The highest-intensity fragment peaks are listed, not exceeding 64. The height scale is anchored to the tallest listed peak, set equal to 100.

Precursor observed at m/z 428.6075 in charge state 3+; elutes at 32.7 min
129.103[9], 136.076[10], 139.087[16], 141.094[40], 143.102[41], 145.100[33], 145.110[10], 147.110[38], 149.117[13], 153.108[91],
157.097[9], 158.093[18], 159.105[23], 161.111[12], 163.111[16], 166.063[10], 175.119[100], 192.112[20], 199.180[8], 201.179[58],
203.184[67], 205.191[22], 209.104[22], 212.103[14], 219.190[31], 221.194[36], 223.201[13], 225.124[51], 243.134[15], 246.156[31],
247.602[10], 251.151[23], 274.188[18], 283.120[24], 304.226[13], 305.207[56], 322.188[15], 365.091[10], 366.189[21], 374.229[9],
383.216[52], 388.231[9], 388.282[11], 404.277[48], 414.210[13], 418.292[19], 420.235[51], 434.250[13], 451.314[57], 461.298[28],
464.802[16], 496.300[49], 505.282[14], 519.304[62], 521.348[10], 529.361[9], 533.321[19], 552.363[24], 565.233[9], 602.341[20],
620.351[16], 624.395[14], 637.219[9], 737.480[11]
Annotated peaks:
- y1 +R, 175.119
- y2 +A, 246.156
- y3 +H, 383.216
- y3++, 192.112
- y4 +I, 496.300
- y5++ +K[iTRAQ8plex], 464.802
- y6++ +L, 521.348
- b2 +[Acetyl]-SI, 243.134
- y1-NH3, 158.093
- y3-NH3, 366.189
- b2-H2O, 225.124
- internal-IHA, 322.188
Likeliest peptide: [Acetyl]-SILK[iTRAQ8plex]IHAR
Estimated probability: 0.99
Elemental formula: C51[13C]7H102N17[15N]O14 | Bond coverage: 6 of 7 | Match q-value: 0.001 | Protein: phosphopyruvate hydratase (ENO1, A0A0B8RSY9) | Location: 2-9 | Order not fixed by the main ion series: S1-I2

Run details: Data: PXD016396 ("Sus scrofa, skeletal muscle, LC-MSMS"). The sample was taken from Sus scrofa domesticus. Sample conditions: run type: fraction series; strain: Duroc x Landrace x Large White crossbred; material: longissimus dorsi skeletal muscle; multiplexed diets: control (1.31% lysine), lysine deficiency (0.83% lysine), lysine rescue, pooled reference; fraction: 12. enzyme=trypsin. Data were collected with HCD fragmentation on Orbitrap Fusion.